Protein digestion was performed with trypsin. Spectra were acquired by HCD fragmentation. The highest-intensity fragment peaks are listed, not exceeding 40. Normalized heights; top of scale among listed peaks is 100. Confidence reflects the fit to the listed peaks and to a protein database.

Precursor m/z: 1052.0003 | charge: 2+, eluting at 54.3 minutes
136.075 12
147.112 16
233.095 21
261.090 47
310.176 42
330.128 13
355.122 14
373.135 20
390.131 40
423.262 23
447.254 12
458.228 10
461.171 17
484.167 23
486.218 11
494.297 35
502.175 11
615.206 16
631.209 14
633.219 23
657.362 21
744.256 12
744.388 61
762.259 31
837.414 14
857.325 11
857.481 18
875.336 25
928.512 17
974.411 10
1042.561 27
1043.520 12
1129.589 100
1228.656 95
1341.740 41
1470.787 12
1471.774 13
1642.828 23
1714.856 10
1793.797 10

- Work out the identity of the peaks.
  147.112 -> y1 +K; 310.176 -> y2 +Y; 423.262 -> y3 +L; 494.297 -> y4 +A; 657.362 -> y5 +Y; 744.388 -> y6 +S; 857.481 -> y7 +I; 928.512 -> y8 +A; 1042.561 -> y9 +N; 1129.589 -> y10 +S; 1228.656 -> y11 +V; 1341.740 -> y12 +I; 1470.787 -> y13 +E; 1642.828 -> y15 +GD; 261.090 -> b2 +ME; 390.131 -> b3 +E; 461.171 -> b4 +A; 633.219 -> b6 +GD; 762.259 -> b7 +E; 875.336 -> b8 +I; 974.411 -> b9 +V; 615.206 -> b6-H2O; 744.256 -> b7-H2O; 857.325 -> b8-H2O; 233.095 -> a2; 330.128 -> internal-EEA; 373.135 -> internal-EAGD; 136.075 -> imm Y

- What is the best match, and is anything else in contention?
  MEEAGDEIVSNAISYALYK
Estimated confidence: very strong
Also possible: none found

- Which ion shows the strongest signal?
  The peak at m/z 1129.589 belongs to y10, i.e. the last 10 residues (SNAISYALYK), charge 1+.